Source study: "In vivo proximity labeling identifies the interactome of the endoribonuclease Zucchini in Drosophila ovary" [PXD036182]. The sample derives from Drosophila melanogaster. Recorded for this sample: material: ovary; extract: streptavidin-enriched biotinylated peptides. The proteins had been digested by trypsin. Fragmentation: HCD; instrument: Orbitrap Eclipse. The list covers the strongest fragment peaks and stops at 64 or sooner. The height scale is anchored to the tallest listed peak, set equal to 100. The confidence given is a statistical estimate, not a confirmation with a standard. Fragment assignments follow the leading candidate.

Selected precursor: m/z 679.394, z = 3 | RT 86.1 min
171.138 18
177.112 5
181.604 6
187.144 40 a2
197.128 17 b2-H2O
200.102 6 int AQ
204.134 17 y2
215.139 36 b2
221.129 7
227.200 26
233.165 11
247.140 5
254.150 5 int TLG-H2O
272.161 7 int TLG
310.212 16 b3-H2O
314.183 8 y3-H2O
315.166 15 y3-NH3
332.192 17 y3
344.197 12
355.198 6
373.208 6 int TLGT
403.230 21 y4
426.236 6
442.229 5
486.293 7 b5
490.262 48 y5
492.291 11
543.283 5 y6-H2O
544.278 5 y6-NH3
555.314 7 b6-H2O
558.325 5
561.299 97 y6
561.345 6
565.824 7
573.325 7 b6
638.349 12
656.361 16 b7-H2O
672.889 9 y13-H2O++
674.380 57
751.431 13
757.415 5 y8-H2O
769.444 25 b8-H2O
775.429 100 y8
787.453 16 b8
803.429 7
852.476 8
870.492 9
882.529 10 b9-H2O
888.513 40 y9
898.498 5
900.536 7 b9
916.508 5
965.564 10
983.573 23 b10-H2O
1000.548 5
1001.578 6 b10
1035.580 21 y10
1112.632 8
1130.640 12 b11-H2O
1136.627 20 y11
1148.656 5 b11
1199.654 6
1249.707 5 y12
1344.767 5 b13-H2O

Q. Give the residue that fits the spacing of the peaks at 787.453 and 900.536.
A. The separation is 113.083, consistent with leucine or isoleucine (L/I) at residue mass 113.084.

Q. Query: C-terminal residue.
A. K, lysine.

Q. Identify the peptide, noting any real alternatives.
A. ITLGTSTLLTFITLASAQGK - almost certain

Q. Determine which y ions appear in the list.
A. y2, y3, y4, y5, y6, y8, y9, y10, y11 and y12.

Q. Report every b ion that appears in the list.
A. b2, b5, b6, b8, b9, b10 and b11.